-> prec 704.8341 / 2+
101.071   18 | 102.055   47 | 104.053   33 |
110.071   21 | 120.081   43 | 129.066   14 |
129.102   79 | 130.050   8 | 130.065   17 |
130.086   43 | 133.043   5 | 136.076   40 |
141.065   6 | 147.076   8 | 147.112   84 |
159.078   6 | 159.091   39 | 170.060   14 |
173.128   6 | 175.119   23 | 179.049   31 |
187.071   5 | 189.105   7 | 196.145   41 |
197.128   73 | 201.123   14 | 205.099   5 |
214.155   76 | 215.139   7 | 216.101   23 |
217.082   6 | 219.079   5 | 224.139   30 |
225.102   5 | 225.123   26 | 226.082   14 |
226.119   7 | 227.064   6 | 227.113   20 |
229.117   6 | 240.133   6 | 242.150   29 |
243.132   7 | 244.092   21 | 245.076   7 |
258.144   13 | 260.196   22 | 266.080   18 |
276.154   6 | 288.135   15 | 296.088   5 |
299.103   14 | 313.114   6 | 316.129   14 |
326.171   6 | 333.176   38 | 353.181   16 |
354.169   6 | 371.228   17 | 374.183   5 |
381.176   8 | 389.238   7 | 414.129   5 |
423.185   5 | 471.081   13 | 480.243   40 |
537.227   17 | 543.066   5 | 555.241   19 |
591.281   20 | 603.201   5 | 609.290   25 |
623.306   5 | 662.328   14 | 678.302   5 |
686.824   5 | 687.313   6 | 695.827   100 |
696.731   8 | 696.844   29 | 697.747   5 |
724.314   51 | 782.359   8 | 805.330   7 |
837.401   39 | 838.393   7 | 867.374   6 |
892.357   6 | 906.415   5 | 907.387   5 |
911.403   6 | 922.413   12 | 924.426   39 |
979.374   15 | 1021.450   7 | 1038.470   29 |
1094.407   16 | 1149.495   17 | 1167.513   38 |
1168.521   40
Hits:
  QLENSLN[+0.9840]EFGEK - 99%
Modifications: deamidation on N7; Elemental formula: C60H93N15O24; Calculated mass: 1407.6518 Da; Precursor error: +1.3 ppm; Cleavages seen: 10 of 11; Protein match: Threonine--tRNA ligase 1, cytoplasmic (TARS1, P26639); Species: Homo sapiens; Observed mass: 1407.654 Da; Stretches of unproven order: Q1-L2
Peak assignments:
  101.071 a1
  102.055 immonium E
  120.081 immonium F
  129.102 y1-H2O
  130.086 y1-NH3
  147.112 y1
  159.078 int GE-CO
  173.128 int SL-CO
  187.071 int GE
  201.123 int SL
  214.155 a2
  215.139 int LE-CO
  217.082 int N[+0.9840]E-CO
  224.139 b2-H2O
  225.123 b2-NH3
  226.082 int EN-H2O
  227.064 int N[+0.9840]E-H2O
  229.117 int LN[+0.9840]
  242.150 b2
  243.132 int LE
  244.092 int EN
  245.076 int N[+0.9840]E
  258.144 y2-H2O
  276.154 y2
  333.176 y3
  353.181 b3-H2O
  354.169 b3-NH3
  480.243 y4
  555.241 b5-NH3
  591.281 y5-H2O
  609.290 y5
  695.827 precursor-H2O^2
  724.314 y6
  782.359 b7-H2O
  837.401 y7
  906.415 y8-H2O
  911.403 b8-H2O
  924.426 y8
  1021.450 y9-NH3
  1038.470 y9
  1149.495 y10-H2O
  1167.513 y10
  1168.521 y10+i

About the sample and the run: The sample under study is from Homo sapiens. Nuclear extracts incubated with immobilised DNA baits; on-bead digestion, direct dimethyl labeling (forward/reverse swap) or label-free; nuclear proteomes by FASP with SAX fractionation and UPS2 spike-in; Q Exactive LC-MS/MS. Sample conditions: strain: K562; treatment: none (nuclear proteome); extract: nuclear extract, FASP digest; method: label-free, SAX fractionation; fraction: SAX pH 3. Enzyme: trypsin. The data were collected using HCD fragmentation.